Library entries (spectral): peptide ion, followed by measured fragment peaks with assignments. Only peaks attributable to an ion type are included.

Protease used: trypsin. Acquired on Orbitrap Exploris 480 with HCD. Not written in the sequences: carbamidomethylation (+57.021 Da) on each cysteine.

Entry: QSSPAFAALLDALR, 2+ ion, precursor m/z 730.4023
1. 101.071|0.19 <a1>
2. 120.081|0.29 <Imm-F>
3. 141.102|0.15 <PA-CO internal>
4. 169.097|0.21 <PA internal>
5. 175.119|0.29 <y1>
6. 188.103|0.12 <a2>
7. 198.087|0.27 <b2-H2O>
8. 199.071|0.12 <b2-NH3>
9. 216.098|0.58 <b2>
10. 256.128|0.11 <SPA internal>
11. 285.119|0.28 <b3-H2O>
12. 303.130|0.25 <b3>
13. 359.241|0.23 <y3>
14. 383.155|0.22 <b4-NH3>
15. 454.193|0.28 <b5-NH3>
16. 474.264|0.17 <y4>
17. 587.350|0.27 <y5>
18. 700.434|0.32 <y6>
19. 721.395|0.43 <precursor-H2O++>
20. 771.473|0.64 <y7>
21. 842.508|0.94 <y8>
22. 989.577|0.63 <y9>
23. 1060.617|0.27 <y10>
24. 1157.666|1.00 <y11>
25. 1244.698|0.32 <y12>
Estimated probability: 99%